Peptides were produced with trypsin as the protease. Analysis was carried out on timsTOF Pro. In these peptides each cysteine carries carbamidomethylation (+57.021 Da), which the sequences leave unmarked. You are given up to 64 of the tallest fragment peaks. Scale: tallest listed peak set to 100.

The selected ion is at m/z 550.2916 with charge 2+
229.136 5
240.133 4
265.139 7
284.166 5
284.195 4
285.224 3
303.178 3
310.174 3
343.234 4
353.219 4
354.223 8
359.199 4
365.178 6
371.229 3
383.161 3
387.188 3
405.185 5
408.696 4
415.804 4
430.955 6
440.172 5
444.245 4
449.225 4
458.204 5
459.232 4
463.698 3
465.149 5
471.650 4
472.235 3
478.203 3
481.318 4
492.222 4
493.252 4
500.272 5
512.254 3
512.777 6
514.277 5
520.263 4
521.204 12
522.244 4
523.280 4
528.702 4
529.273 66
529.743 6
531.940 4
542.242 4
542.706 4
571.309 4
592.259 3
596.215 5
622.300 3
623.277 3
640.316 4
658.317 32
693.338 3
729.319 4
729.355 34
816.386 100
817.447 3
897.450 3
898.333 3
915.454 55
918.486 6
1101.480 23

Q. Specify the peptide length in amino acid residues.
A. Length: 10 residues.

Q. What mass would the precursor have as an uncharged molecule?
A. M = (m/z − 1.00728) × 2 = 1098.569 Da.

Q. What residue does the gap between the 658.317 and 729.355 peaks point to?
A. The residue mass of alanine (A) is 71.037, which matches the gap of 71.038.

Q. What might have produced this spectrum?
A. ALVSAEPEQR 99%

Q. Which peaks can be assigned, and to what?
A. 284.195 b3, 303.178 y2, 343.234 a4, 353.219 b4-18, 365.178 y6(2+), 371.229 b4, 387.188 internal VSAE, 408.696 y7(2+), 449.225 y8-18(2+), 529.273 y4, 571.309 b6, 658.317 y5, 729.355 y6, 816.386 y7, 897.450 y8-18, 915.454 y8

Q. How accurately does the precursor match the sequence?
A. Theoretical m/z 550.2907; mass error +1.6 ppm.

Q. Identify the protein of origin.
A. NAD-dependent epimerase/dehydratase domain-containing protein (BruAb2_0141, Q579U7), residues 269 to 278.